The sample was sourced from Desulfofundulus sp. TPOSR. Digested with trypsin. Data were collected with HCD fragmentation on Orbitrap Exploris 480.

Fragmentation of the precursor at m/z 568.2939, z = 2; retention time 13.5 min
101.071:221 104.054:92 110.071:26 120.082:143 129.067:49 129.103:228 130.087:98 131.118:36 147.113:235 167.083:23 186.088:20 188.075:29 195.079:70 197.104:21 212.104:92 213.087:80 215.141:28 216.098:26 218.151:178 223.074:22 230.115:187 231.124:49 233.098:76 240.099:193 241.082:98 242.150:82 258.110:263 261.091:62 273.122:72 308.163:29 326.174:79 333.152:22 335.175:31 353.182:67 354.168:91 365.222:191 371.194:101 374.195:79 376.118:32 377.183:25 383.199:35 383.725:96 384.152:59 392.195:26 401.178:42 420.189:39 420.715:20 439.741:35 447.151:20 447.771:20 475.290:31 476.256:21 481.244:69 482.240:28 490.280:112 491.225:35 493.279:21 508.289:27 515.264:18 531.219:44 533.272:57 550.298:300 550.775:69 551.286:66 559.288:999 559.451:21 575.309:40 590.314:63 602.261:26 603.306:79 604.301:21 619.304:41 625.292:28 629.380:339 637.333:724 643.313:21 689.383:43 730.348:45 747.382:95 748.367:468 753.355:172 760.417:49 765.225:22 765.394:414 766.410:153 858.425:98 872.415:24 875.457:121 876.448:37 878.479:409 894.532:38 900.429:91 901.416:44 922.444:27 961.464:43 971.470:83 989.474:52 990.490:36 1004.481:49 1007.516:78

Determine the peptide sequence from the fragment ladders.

The neutral mass is 1134.573 Da for the 2+ precursor at m/z 568.2939.

Starting from water plus a proton (19.018), the y series reads from the C-terminus:
y1 147.113: +128.095 = K
y2 218.151: +71.038 = A
y3 365.222: +147.071 = F
y4 493.279: +128.057 = Q
y5 550.298: +57.019 = G
y6 637.333: +87.035 = S
y7 765.394: +128.061 = Q
y8 878.479: +113.085 = L/I
y9 1007.516: +129.037 = E
From the last y ion to the whole peptide (MH+): 128.06 = Q

We read the b series from the N-terminus, starting from a proton (1.007):
b2 258.110: +257.103 = possibly A + W, or E + Q (order not shown)
b3 371.194: +113.084 = L/I
b ion 643.313: +272.119 = a gap, not read here
b ion 989.474: +346.161 = a gap, not read here
Between the last b ion and the whole peptide (MH+ - H2O): 128.10 = K

Peptide match QEIQSGQFAK; calc. mass 1134.567 Da. Note that the steps do not separate L from I.

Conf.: high, 99%
Identified fragments: 101.071: a1, 120.082: immonium F, 129.103: y1-H2O, 130.087: y1-NH3, 147.113: y1, 186.088: int GQ, 216.098: int QS, 218.151: y2, 230.115: a2, 240.099: b2-H2O, 241.082: b2-NH3, 242.150: int IQ, 258.110: b2, 273.122: int QSG, 353.182: b3-H2O, 354.168: b3-NH3, 365.222: y3, 371.194: b3, 374.195: y7-H2O++, 383.199: y7++, 401.178: int QSGQ, 420.189: int SGQF, 439.741: y8++, 476.256: y4-NH3, 481.244: b4-H2O, 493.279: y4, 533.272: y5-NH3, 550.298: y5, 559.288: precursor-H2O++, 625.292: b6-H2O, 637.333: y6, 643.313: b6, 747.382: y7-H2O, 748.367: y7-NH3, 753.355: b7-H2O, 765.394: y7, 878.479: y8, 900.429: b8-H2O, 901.416: b8-NH3, 971.470: b9-H2O, 989.474: b9, 990.490: y9-NH3, 1007.516: y9